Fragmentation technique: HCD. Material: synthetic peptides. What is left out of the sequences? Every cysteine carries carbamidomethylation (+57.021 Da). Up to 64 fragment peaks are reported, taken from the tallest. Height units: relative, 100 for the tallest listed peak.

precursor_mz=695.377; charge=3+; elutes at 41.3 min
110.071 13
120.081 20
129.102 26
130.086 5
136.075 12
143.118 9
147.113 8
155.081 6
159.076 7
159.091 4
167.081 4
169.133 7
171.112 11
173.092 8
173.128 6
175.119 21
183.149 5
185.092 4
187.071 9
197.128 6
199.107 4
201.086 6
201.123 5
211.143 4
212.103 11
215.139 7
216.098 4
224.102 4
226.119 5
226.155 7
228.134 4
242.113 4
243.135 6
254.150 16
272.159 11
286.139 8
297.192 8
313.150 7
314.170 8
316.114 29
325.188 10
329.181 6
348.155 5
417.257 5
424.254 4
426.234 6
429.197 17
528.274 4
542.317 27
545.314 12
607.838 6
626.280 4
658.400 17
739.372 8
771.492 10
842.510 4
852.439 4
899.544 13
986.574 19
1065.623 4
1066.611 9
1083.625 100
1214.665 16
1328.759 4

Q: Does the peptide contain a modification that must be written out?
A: No.

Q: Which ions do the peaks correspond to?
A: 175.12 [y1 +R], 417.26 [y3 +NK], 545.31 [y4 +Q], 658.40 [y5 +L], 899.54 [y8 +GAI], 986.57 [y9 +S], 1083.63 [y10 +P], 542.32 [y10++], 1214.67 [y11 +M], 607.84 [y11++], 171.11 [b2 +LG], 272.16 [b3 +T], 1065.62 [y10-H2O], 1066.61 [y10-NH3], 254.15 [b3-H2O], 325.19 [b4-H2O], 424.25 [b5-H2O], 852.44 [b9-H2O], 143.12 [a2], 155.08 [internal TA-H2O], 159.08 [internal GT], 167.08 [internal PS-H2O], 173.09 [internal TA], 185.09 [internal PS], 187.07 [internal DA], 201.09 [internal AE], 215.14 [internal EL-CO], 216.10 [internal SGA], 224.10 [internal PSG-H2O], 242.11 [internal PSG], 243.14 [internal EL], 286.14 [internal AVD], 313.15 [internal PSGA], 314.17 [internal AEL], 316.11 [internal DAE], 329.18 [internal GTAV], 426.23 [internal PSGAI], 429.20 [internal DAEL]

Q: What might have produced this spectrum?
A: LGTAVDAELMPSGAILQNKR (confidence 0.99)

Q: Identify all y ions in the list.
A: y1, y3, y4, y5, y8, y9, y10 and y11.

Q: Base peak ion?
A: The ion at m/z 1083.625 is y10, corresponding to the last 10 residues (PSGAILQNKR), charge 1+.

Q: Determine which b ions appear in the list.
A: b2 and b3.